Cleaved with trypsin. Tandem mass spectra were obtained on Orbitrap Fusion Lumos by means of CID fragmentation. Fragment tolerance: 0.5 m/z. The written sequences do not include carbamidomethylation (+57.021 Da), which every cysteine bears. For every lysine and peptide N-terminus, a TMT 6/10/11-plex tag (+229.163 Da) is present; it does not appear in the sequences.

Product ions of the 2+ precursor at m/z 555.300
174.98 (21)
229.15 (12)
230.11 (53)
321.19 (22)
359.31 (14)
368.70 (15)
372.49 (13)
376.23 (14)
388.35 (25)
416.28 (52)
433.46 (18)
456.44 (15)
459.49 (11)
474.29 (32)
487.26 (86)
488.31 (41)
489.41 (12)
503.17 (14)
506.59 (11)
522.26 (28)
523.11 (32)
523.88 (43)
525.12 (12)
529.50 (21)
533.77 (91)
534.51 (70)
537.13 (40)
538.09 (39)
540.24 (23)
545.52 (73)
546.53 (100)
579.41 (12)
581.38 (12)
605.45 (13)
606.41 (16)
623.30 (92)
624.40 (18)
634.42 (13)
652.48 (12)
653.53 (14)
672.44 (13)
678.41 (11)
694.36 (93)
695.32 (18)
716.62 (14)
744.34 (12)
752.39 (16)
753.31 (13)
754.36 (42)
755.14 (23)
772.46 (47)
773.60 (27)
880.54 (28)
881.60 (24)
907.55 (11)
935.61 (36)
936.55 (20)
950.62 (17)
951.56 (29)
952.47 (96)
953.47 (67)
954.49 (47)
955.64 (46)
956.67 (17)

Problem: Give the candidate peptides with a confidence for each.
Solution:
1. WAPSTYR, probability 0.90

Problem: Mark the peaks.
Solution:
623.30 y5
694.36 y6 +A
416.28 b1 +W
487.26 b2 +A
772.46 b5 +PST
935.61 b6 +Y
321.19 y2-17
388.35 a1
907.55 a6
546.53 parent-18^2+
624.40 y5 isotope
695.32 y6 isotope
773.60 b5 isotope
936.55 b6 isotope

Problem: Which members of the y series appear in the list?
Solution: y5 and y6.